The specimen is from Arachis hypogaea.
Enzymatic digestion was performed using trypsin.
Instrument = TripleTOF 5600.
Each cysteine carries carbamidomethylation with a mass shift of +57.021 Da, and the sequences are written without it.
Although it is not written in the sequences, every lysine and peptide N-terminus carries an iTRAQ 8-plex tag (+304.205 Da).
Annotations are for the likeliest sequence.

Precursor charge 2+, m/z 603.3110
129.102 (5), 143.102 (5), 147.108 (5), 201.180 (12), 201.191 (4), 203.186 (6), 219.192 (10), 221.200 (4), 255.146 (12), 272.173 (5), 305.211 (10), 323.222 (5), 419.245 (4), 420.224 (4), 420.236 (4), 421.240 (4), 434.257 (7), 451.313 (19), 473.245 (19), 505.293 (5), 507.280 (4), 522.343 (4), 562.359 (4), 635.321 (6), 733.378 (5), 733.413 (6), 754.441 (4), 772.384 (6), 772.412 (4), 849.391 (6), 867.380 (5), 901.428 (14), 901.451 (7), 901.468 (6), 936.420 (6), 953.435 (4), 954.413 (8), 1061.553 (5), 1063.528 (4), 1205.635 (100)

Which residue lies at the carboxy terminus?
Arginine (R)

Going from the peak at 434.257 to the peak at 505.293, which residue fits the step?
The separation is 71.036, consistent with alanine (A) at residue mass 71.037.

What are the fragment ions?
[(272.173, "y2+ +PR"), (473.245, "y4+ +SN"), (772.384, "y7+ +ALD"), (434.257, "b1+ +E"), (505.293, "b2+ +A"), (733.413, "b4+ +LD"), (255.146, "y2-NH3+"), (1205.635, "parent+"), (305.211, "intact tag")]

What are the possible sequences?
EALDSNPR
Reliability: 99%

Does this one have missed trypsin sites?
Zero.

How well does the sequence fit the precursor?
Referenced to the computed m/z of 603.3250, the error is -23.2 ppm.

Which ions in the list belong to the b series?
b1, b2 and b4.

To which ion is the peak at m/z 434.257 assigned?
m/z 434.257: b1+, the first residue (E), charge 1+.